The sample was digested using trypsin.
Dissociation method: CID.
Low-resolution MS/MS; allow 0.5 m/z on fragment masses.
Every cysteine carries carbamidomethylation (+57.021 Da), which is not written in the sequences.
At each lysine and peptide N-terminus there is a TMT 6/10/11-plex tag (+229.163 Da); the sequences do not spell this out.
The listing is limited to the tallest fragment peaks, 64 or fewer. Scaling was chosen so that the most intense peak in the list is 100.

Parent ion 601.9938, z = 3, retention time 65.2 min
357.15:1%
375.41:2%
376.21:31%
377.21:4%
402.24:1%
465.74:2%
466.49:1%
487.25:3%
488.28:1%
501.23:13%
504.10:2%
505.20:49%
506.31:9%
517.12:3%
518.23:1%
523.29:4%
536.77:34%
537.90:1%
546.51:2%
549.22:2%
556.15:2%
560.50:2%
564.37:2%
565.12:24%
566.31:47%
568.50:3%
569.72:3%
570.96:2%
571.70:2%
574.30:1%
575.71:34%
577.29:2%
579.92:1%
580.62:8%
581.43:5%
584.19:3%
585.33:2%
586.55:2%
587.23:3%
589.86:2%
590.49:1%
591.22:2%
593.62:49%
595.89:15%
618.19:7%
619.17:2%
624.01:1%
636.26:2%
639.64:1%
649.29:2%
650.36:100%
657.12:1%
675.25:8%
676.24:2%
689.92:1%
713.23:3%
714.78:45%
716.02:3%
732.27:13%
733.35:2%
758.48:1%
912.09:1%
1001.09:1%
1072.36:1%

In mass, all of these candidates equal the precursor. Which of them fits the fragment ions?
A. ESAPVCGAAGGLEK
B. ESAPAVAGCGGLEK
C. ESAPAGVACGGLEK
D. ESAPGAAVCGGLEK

A - ESAPVCGAAGGLEK. The matched b and y ions number 13 for A, 10 for B, 10 for C and 9 for D.

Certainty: 0.99
Peak identities: 376.21 is y1, 377.21 is y1 M+1, 465.74 is b7 2+, 487.25 is y2-H2O, 488.28 is y2-H2O M+1, 501.23 is b8 2+, 505.20 is y2, 506.31 is y2 M+1, 517.12 is b3, 518.23 is b3 M+1, 536.77 is b9 2+, 565.12 is b10 2+, 593.62 is b11 2+, 618.19 is y3, 619.17 is y3 M+1, 650.36 is b12 2+, 675.25 is y4, 676.24 is y4 M+1, 713.23 is b5, 714.78 is b13 2+, 732.27 is y5, 733.35 is y5 M+1